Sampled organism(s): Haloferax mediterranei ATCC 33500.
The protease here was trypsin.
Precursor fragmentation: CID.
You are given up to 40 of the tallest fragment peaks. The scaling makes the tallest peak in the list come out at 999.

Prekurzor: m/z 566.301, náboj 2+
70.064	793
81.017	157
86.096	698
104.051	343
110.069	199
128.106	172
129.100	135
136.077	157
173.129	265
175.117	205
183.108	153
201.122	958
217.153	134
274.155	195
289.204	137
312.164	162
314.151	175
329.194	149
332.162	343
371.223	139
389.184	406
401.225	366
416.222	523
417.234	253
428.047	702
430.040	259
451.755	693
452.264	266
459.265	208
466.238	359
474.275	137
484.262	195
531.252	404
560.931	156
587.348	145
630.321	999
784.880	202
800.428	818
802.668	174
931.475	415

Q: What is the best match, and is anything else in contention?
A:
1. SIMGLVDSPGR, probability 99%

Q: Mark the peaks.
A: 70.064 immonium P; 86.096 immonium L/I; 104.051 immonium M; 173.129 a2+; 175.117 y1+; 201.122 b2+; 312.164 y3-NH3+; 314.151 b3-H2O+; 329.194 y3+; 332.162 b3+; 389.184 b4+; 401.225 int. MGLV; 416.222 y4+; 466.238 y9++; 484.262 b5-H2O+; 531.252 y5+; 630.321 y6+; 800.428 y8+; 931.475 y9+

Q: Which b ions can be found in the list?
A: b2, b3 and b4.

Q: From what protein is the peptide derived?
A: Nickel import system ATP-binding protein NikD (oppD2, I3R0P3), residues 60 to 70.